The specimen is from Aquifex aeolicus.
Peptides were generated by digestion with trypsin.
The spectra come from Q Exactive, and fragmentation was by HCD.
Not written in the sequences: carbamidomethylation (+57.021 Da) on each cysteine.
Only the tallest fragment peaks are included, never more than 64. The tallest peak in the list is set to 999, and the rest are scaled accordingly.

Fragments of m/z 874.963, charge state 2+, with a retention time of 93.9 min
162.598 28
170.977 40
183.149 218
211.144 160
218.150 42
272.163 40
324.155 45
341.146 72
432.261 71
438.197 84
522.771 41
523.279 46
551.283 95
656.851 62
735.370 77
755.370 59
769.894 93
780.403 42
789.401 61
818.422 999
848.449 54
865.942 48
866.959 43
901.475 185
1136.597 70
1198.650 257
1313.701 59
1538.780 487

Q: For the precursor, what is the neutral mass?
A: From (m/z − 1.00728) × 2 we get 1747.911 Da.

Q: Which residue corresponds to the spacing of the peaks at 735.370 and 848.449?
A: The peaks are 113.079 apart, matching leucine or isoleucine (L/I) with residue mass 113.084.

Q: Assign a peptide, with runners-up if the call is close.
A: LPPENPSLPKEDWVK [99%]

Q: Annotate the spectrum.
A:
a2: 183.149
b2: 211.144
int PPE: 324.155
int PEN: 341.146
y3: 432.261
int PPEN: 438.197
b5: 551.283
y11^2+: 656.851
b7: 735.370
int PKEDWV: 755.370
y13^2+: 769.894
y14^2+: 818.422
b8: 848.449
y7: 901.475
y10: 1198.650
y13: 1538.780

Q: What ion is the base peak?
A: At m/z 818.422 the ion is y14^2+, which denotes the last 14 residues (PPENPSLPKEDWVK), charge 2+.

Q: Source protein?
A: 2-oxoglutarate:ferredoxin oxidoreductase (aq_1166, O67228), residues 205 to 219.

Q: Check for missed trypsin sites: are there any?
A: The sequence shows 1: after K10.

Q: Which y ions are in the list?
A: y3, y7, y10, y11, y13 and y14.